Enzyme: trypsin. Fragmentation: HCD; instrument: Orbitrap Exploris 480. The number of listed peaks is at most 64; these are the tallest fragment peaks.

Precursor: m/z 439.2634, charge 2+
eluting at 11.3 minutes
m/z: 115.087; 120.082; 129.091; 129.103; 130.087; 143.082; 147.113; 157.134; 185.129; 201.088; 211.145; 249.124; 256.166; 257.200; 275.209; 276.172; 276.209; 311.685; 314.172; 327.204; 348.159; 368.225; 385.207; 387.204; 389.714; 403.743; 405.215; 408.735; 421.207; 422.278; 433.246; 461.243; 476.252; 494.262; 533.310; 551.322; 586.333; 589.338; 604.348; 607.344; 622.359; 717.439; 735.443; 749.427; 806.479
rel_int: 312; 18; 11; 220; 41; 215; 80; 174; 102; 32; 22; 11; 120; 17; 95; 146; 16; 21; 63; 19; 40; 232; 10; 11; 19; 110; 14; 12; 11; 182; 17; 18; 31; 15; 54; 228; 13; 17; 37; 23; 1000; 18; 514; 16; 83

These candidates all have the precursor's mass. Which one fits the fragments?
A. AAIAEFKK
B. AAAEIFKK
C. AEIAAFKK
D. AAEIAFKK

A. Count the b and y ions that match: 13 for A, 8 for B, 8 for C and 9 for D.

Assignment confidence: confident, 99%
Ions assigned:
ion	m/z
y1 +K	147.113
y2 +K	275.209
y3 +F	422.278
y4 +E	551.322
y5 +A	622.359
y5++	311.685
y6 +I	735.443
y6++	368.225
y7 +A	806.479
y7++	403.743
b2 +AA	143.082
b3 +I	256.166
b4 +A	327.204
y1-H2O	129.103
y1-NH3	130.087
y2-H2O	257.200
y4-H2O	533.310
y5-H2O	604.348
y6-H2O	717.439
a2	115.087
internal AI-CO	157.134
internal AI	185.129
internal AE	201.088
internal FK	276.172
internal IAE	314.172
internal AEF	348.159
internal AIAE	385.207
internal EFK-H2O	387.204
internal EFK	405.215
internal IAEF	461.243
internal AEFK	476.252
F immonium	120.082